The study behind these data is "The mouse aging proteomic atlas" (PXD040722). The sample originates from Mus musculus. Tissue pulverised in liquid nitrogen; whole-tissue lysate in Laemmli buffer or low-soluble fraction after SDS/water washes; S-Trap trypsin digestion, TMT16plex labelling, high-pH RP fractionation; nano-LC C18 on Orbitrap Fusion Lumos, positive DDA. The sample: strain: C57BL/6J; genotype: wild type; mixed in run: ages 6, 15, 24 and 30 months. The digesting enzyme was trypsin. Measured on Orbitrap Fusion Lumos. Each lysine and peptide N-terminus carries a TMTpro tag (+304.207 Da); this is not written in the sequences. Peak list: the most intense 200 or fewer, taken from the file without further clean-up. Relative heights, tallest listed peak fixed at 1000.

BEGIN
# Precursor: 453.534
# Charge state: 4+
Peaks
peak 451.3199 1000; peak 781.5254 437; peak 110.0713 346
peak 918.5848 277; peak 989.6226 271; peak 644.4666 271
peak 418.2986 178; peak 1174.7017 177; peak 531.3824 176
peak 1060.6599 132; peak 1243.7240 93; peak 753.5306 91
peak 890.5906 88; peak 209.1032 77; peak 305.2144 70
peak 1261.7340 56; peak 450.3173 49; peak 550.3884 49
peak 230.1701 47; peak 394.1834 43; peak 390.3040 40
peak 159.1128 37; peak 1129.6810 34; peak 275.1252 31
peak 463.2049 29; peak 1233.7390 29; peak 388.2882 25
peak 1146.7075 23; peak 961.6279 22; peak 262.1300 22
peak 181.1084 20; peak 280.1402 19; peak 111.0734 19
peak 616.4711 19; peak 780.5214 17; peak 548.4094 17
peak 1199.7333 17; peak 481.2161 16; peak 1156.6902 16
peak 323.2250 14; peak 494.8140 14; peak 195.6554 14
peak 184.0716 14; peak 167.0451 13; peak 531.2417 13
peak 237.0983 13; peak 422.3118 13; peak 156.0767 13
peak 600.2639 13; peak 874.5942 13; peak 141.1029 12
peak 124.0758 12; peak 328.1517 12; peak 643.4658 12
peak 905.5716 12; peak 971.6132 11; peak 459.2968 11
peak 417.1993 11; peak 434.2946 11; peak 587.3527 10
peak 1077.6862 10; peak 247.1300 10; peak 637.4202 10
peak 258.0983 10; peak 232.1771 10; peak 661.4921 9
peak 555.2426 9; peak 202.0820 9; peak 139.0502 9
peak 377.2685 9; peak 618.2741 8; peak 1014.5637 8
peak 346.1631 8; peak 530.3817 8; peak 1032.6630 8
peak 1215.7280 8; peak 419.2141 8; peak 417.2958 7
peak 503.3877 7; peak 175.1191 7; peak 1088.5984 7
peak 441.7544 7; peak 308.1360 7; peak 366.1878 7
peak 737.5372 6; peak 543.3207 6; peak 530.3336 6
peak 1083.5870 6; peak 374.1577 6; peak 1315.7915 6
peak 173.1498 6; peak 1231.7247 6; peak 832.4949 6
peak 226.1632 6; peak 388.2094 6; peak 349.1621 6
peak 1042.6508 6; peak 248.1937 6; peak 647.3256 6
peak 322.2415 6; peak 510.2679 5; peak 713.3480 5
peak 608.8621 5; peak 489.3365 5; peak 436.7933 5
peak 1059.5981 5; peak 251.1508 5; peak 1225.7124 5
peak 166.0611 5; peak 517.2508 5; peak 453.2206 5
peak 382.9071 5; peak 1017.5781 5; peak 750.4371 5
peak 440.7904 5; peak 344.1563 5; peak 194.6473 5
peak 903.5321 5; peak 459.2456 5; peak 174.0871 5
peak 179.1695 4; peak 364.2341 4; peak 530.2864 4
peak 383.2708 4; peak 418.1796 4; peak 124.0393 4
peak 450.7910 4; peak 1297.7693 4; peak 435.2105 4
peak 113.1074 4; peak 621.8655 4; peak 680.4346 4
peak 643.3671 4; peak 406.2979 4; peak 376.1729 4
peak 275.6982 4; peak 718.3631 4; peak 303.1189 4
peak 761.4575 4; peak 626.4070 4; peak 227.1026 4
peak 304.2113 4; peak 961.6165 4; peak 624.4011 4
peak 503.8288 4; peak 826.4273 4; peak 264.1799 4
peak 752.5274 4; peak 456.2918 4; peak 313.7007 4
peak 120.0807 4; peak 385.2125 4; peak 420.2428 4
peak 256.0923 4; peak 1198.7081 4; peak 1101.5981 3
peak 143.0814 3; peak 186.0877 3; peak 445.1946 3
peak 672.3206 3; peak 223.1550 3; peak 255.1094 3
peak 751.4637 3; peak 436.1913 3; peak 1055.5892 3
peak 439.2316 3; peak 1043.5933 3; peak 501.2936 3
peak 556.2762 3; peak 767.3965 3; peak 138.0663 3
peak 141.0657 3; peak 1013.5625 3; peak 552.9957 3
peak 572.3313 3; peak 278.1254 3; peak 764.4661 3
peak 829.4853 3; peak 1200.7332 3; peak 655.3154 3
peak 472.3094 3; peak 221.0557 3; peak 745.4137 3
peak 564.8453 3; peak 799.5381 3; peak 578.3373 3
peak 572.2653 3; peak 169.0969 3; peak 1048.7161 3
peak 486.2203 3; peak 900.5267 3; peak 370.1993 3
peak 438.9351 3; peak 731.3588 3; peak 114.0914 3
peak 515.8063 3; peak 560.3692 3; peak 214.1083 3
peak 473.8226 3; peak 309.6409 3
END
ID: ILLHHAANSVK (0.99)
PTMs: only the fixed ones
Elemental formula: C70[13C]14H141N19[15N]4O20
Cleavages seen: 10 of 10
Protein's organism: Mus musculus
Order not shown by the fragments: none
Fragment matches: 110.07 imm H, 111.07 imm H iso1, 143.08 int(AA), 174.09 int(NS-CO), 181.11 int(HA-CO), 184.07 int(NS-H2O), 186.09 int(AN), 202.08 int(NS), 209.10 int(HA), 223.16 int(LH-CO), 226.16 y1++, 247.13 int(HH-CO), 251.15 int(LH), 275.13 int(HH), 275.70 y2++, 280.14 int(HAA), 305.21 whole tag, 344.16 int(AANS), 346.16 int(HHA), 364.23 int(LLH), 388.21 int(LHH), 390.30 a1, 394.18 int(HAAN), 417.20 int(HHAA), 418.30 b1, 434.29 y1-NH3, 450.79 b5-H2O++, 451.32 y1, 459.25 int(LHHA), 501.29 int(LLHH), 503.39 a2, 515.81 y7++, 531.38 b2, 550.39 y2, 616.47 a3, 637.42 y3, 644.47 b3, 751.46 y4, 753.53 a4, 781.53 b4, 890.59 a5, 918.58 b5, 961.63 a6, 971.61 b6-H2O, 989.62 b6, 1013.56 y7-NH3, 1032.66 a7, 1042.65 b7-H2O, 1060.66 b7, 1146.71 a8, 1156.69 b8-H2O, 1174.70 b8, 1233.74 a9, 1243.72 b9-H2O, 1261.73 b9